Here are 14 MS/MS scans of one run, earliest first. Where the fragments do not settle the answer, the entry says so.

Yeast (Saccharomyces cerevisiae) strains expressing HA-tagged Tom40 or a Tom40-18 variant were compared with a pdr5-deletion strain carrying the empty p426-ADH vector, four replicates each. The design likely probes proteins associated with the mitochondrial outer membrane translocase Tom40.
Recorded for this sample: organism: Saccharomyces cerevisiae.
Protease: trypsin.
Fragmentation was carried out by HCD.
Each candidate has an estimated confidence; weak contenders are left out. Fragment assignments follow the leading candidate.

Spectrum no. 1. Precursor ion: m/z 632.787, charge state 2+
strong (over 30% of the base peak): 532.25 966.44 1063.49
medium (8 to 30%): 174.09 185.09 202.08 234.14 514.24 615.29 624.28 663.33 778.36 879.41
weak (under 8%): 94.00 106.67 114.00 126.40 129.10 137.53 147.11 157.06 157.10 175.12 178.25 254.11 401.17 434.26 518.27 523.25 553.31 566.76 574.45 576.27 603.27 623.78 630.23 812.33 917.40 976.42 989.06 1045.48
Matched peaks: 147.11 = y1, 234.14 = y2, 434.26 = y4, 663.33 = y6, 778.36 = y7, 879.41 = y8, 966.44 = y9, 1063.49 = y10, 532.25 = y10(2+), 202.08 = b2, 129.10 = y1-18, 1045.48 = y10-18, 523.25 = y10-18(2+), 566.76 = y11-18(2+), 174.09 = a2, 623.78 = precursor-18(2+), 157.10 = internal SP-28, 185.09 = internal SP, 401.17 = internal PSTD
Ranked matches:
* NSPSTDNDSISK (secure)

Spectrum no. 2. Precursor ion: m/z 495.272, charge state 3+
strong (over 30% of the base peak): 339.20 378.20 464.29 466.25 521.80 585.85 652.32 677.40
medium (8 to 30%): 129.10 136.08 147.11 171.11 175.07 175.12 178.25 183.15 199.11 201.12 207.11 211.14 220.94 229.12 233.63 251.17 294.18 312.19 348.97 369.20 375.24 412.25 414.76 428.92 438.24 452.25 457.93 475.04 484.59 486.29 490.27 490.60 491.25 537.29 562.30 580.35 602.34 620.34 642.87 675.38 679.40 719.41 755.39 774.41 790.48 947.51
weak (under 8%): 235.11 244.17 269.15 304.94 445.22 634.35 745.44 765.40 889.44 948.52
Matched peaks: 175.12 = y1, 369.20 = y3, 466.25 = y4, 233.63 = y4(2+), 537.29 = y5, 269.15 = y5(2+), 652.32 = y6, 765.40 = y7, 620.34 = b5, 719.41 = b6, 947.51 = b8, 136.08 = imm Y
Ranked matches:
* KYQVTVIDAPGHR (secure)

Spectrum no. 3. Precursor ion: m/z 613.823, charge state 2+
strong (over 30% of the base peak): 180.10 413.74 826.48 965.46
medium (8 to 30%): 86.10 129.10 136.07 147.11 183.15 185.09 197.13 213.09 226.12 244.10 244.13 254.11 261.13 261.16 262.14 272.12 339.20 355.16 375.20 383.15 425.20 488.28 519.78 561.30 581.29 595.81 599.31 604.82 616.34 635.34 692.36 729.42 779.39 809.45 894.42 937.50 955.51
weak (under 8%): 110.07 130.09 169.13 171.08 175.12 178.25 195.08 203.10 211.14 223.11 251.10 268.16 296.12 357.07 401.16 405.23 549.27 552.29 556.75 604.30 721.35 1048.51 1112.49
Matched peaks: 147.11 = y1, 261.16 = y2, 375.20 = y3, 488.28 = y4, 616.34 = y5, 729.42 = y6, 826.48 = y7, 413.74 = y7(2+), 955.51 = y8, 519.78 = y9(2+), 272.12 = b3, 401.16 = b4, 129.10 = y1-18, 130.09 = y1-17, 599.31 = y5-17, 809.45 = y7-17, 405.23 = y7-17(2+), 937.50 = y8-18, 561.30 = y10-18(2+), 171.08 = b2-18, 254.11 = b3-18, 383.15 = b4-18, 721.35 = b7-18, 244.13 = a3, 604.82 = precursor-18(2+), 183.15 = internal PI-28, 185.09 = internal TT(-18.01), 195.08 = internal T(-18.01)E-18, 211.14 = internal PI, 213.09 = internal T(-18.01)E, 339.20 = internal PIQ, 86.10 = imm L/I
Ranked matches:
* STT(-18.01)EPIQLNNK (uncertain)
* ST(-18.01)TEPIQLNNK (outside chance)
* S(-18.01)TTEPIQLNNK (outside chance)

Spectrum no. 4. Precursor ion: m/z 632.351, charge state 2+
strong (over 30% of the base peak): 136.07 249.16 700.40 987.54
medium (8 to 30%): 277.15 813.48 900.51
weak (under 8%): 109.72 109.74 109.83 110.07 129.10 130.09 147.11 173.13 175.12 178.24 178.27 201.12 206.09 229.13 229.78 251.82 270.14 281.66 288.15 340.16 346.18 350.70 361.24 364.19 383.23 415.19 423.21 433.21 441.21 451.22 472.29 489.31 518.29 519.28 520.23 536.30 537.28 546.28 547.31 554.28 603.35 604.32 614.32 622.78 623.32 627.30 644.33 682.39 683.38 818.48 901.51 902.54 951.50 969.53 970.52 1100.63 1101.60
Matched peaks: 147.11 = y1, 361.24 = y3, 489.31 = y4, 603.35 = y5, 700.40 = y6, 350.70 = y6(2+), 813.48 = y7, 900.51 = y8, 987.54 = y9, 1100.63 = y10, 277.15 = b2, 364.19 = b3, 451.22 = b4, 129.10 = y1-18, 130.09 = y1-17, 682.39 = y6-18, 683.38 = y6-17, 969.53 = y9-18, 970.52 = y9-17, 346.18 = b3-18, 433.21 = b4-18, 249.16 = a2, 173.13 = internal IS-28, 201.12 = internal IS, 340.16 = internal PNQ, 441.21 = internal PNQT, 136.07 = imm Y
Ranked matches:
* YISSLPNQTLK (secure)

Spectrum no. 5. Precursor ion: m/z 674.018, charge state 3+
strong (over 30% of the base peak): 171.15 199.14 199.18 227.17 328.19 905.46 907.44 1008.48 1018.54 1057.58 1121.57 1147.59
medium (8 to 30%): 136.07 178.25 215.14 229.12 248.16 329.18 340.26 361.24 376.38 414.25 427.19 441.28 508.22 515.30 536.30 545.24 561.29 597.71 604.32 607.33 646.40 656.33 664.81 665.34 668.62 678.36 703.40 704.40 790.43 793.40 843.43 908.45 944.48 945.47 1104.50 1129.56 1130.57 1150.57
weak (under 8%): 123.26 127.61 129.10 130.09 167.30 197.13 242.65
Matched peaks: 248.16 = y2, 361.24 = y3, 604.32 = y5, 229.12 = b2, 328.19 = b3, 1057.58 = b9, 129.10 = y1-18, 130.09 = y1-17, 136.07 = imm Y
Ranked matches:
* VEVEYKVLPGWDQDITK at M+1 (uncertain)

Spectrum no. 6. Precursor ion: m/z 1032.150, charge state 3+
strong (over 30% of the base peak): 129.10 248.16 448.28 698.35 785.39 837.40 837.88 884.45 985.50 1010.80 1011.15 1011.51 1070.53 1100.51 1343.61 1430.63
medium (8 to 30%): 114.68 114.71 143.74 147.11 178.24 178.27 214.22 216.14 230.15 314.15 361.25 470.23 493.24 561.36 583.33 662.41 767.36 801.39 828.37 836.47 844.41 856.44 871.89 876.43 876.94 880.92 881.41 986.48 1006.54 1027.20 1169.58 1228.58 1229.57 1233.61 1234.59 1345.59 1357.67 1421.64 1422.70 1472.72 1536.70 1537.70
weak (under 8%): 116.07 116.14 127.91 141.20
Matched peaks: 147.11 = y1, 248.16 = y2, 361.25 = y3, 448.28 = y4, 561.36 = y5, 662.41 = y6, 836.47 = y8, 1070.53 = y10, 1233.61 = y11, 1536.70 = y14, 876.43 = y16(2+), 314.15 = b2, 470.23 = b4, 583.33 = b5, 698.35 = b6, 785.39 = b7, 884.45 = b8, 985.50 = b9, 1100.51 = b10, 1228.58 = b11, 1343.61 = b12, 1430.63 = b13, 837.40 = b15(2+), 129.10 = y1-18, 230.15 = y2-18, 116.07 = y2-17(2+), 1006.54 = y10-64, 1472.72 = y14-64, 767.36 = b7-18, 828.37 = b15-18(2+), 871.89 = b16-18(2+), 216.14 = internal SK, 1537.70 = y14+i
Ranked matches:
* (+42.01)-RDGVLDSVTDQDSKDSTYSM(+15.99)SSTLSLTK (favoured)

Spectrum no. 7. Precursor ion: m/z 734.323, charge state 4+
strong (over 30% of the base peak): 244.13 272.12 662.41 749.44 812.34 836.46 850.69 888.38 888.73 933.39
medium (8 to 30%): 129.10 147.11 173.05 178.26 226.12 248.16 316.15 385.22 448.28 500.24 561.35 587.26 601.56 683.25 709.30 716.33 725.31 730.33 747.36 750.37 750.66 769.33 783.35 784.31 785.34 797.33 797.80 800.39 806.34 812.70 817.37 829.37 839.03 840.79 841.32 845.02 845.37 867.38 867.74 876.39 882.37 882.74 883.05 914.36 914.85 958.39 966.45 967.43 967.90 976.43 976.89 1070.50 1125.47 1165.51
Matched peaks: 147.11 = y1, 248.16 = y2, 448.28 = y4, 561.35 = y5, 662.41 = y6, 749.44 = y7, 836.46 = y8, 783.35 = y21(3+), 812.34 = y22(3+), 850.69 = y23(3+), 888.38 = y24(3+), 173.05 = b2, 272.12 = b3, 500.24 = b5, 587.26 = b6, 129.10 = y1-18, 1165.51 = y21-18(2+), 244.13 = a3, 316.15 = internal LDS
Ranked matches:
* DGVLDSVTDQDSKDSTYSM(+15.99)SSTLSLTK, carrying a calcium ion in place of two protons (+37.947 Da) at an undetermined site (uncertain)

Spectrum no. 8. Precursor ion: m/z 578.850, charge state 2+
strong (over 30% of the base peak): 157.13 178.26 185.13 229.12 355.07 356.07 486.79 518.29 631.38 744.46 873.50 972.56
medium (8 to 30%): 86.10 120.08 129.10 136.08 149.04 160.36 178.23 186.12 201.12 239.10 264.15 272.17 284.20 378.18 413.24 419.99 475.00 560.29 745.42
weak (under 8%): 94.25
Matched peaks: 518.29 = y4, 631.38 = y5, 744.46 = y6, 873.50 = y7, 972.56 = y8, 486.79 = y8(2+), 185.13 = b2, 284.20 = b3, 413.24 = b4, 129.10 = y1-18, 157.13 = a2, 201.12 = internal VE-28, 229.12 = internal VE, 86.10 = imm L/I
Ranked matches:
* AIVEIIDQKK (secure)

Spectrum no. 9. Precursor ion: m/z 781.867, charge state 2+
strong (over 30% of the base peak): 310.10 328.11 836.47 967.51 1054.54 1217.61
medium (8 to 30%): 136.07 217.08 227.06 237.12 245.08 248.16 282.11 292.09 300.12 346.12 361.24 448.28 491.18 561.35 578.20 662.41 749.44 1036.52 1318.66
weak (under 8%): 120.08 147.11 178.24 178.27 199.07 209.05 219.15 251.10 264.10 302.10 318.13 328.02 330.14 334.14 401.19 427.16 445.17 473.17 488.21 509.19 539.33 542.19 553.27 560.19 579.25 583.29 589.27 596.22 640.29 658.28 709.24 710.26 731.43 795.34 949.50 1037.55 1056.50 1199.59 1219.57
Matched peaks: 147.11 = y1, 248.16 = y2, 361.24 = y3, 448.28 = y4, 561.35 = y5, 662.41 = y6, 749.44 = y7, 836.47 = y8, 967.51 = y9, 1054.54 = y10, 1217.61 = y11, 1318.66 = y12, 245.08 = b2, 346.12 = b3, 509.19 = b4, 596.22 = b5, 731.43 = y7-18, 949.50 = y9-18, 1036.52 = y10-18, 1199.59 = y11-18, 227.06 = b2-18, 328.11 = b3-18, 491.18 = b4-18, 578.20 = b5-18, 709.24 = b6-18, 217.08 = a2, 318.13 = a3, 251.10 = internal YS, 136.07 = imm Y
Ranked matches:
* (+42.01)-DSTYSMSSTLSLTK (probable)

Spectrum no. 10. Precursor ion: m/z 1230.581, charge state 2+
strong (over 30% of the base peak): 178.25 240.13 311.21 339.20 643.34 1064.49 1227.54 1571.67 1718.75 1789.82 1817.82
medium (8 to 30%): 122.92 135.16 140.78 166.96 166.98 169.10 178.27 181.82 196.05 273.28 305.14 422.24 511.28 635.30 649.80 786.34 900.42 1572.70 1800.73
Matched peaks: 305.14 = y3, 643.34 = y7, 635.30 = b5, 1064.49 = b10, 1227.54 = b11, 649.80 = b12(2+), 1571.67 = b15, 786.34 = b15(2+), 1718.75 = b16, 1817.82 = b17, 1789.82 = a17, 169.10 = internal PA, 240.13 = internal PAA, 339.20 = internal VPAA, 511.28 = internal PAAVTA
Ranked matches:
* RPSYMPSSASYAASDFVPAAVTAN (probable)

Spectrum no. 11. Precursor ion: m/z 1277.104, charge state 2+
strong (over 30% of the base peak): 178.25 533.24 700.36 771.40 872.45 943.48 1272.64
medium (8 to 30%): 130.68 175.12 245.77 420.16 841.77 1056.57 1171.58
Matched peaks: 175.12 = y1, 700.36 = y6, 771.40 = y7, 420.16 = b4, 533.24 = b5
Ranked matches:
* M(+15.99)SANISETTAMITDIANAPAEIDR at M+2 (outside chance)
* M(+15.99)SANISETTAMITDIAN(+0.98)APAEIDR at M+1 (outside chance)

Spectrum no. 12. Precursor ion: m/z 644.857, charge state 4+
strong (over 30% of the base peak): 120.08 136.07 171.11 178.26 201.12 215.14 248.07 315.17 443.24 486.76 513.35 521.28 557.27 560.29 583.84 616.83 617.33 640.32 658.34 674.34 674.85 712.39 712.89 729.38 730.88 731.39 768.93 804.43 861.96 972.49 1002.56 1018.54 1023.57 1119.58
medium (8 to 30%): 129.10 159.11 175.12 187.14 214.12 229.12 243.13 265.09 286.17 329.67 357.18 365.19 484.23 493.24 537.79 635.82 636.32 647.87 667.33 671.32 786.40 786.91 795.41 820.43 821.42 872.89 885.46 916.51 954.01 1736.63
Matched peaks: 175.12 = y1, 513.35 = y4, 583.84 = y10(2+), 647.87 = y11(2+), 712.39 = y12(2+), 768.93 = y13(2+), 804.43 = y14(2+), 861.96 = y15(2+), 954.01 = y17(2+), 1018.54 = y18(2+), 214.12 = b2, 315.17 = b3, 731.39 = b20(3+), 712.89 = y12(2+)+i
Ranked matches:
* GK(+27.99)TLLEAIDAIEQPSRPTDKPLR (favoured)
* (+27.99)-GKTLLEAIDAIEQPSRPTDKPLR (outside chance)

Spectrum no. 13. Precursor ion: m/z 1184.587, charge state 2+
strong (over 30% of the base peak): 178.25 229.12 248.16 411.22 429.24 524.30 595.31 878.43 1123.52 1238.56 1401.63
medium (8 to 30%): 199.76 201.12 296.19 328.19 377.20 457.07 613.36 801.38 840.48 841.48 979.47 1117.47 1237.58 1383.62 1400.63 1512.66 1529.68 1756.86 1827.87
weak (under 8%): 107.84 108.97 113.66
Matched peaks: 248.16 = y2, 377.20 = y3, 595.31 = y5, 878.43 = y8, 979.47 = y9, 1123.52 = y11, 1237.58 = y12, 1400.63 = y13, 229.12 = b2, 328.19 = b3, 429.24 = b4, 613.36 = b6, 840.48 = b8, 1383.62 = y13-17, 411.22 = b4-18, 1756.86 = b17-17, 1827.87 = b18-17, 201.12 = a2, 1401.63 = y13+i
Ranked matches:
* DIVTLANLQYNGSTPADAFETK (secure)

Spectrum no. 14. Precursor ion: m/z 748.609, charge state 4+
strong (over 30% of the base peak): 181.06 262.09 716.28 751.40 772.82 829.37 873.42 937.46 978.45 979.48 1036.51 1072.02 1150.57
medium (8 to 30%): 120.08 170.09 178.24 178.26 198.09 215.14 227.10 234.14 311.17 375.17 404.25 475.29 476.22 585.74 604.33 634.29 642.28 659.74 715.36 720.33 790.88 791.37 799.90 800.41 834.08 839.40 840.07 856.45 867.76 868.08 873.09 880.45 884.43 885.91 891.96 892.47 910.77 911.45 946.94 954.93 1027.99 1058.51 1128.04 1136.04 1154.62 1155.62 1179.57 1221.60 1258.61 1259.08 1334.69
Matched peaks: no assignments
Ranked matches: unknown